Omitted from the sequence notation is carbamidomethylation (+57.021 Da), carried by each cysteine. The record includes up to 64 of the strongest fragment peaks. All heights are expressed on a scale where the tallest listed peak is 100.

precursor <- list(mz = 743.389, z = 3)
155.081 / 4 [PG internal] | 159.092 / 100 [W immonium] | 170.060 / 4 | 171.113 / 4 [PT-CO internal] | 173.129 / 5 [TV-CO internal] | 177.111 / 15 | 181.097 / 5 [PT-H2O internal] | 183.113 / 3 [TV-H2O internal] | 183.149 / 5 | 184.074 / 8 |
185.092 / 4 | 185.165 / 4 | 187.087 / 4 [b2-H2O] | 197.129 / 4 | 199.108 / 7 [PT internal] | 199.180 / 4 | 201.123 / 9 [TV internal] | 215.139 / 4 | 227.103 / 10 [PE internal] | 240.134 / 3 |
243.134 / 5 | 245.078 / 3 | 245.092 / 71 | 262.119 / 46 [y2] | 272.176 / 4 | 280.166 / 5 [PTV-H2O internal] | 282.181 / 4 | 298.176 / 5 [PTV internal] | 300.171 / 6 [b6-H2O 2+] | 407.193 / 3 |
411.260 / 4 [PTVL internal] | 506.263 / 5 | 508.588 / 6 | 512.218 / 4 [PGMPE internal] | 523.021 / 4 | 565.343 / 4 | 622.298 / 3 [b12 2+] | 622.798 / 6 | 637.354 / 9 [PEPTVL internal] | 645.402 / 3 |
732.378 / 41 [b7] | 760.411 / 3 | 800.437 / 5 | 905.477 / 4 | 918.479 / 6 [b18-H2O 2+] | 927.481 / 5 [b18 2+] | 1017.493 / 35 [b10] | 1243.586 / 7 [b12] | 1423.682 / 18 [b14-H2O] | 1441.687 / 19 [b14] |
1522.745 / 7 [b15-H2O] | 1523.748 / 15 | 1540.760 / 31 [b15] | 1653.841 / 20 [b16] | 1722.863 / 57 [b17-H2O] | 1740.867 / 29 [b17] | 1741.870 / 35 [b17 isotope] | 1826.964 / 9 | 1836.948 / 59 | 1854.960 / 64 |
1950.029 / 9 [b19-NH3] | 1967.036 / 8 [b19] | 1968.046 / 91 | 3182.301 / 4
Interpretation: GFKRGADPGMPEPTVLSLLWG (confidence 0.90)
Modifications: none | Elemental formula: C102H158N26O28S | Calculated monoisotopic mass: 2227.1460 Da | Matched intensity: 57% | Backbone bonds with an ion: 9 of 20 | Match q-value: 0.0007 | Protein: Mitochondrial import receptor subunit TOM7 homolog (TOMM7, Q9P0U1) | Protein positions: 35-55 | Organism: Homo sapiens | Neutral mass: 2227.145 Da | Stretches of unproven order: G1-D7, P8-M10, P11-E12, P13-T14, W20-G21

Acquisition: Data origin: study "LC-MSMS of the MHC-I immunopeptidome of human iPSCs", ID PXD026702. The sample was sourced from Homo sapiens. Sample details: strain: Fibro-iPSC; material: cells; treatment: untreated; extract: MHC class I immunoprecipitation (W6/32). Protease treatment was omitted before the peptides were measured. Tandem mass spectra were obtained on Q Exactive HF.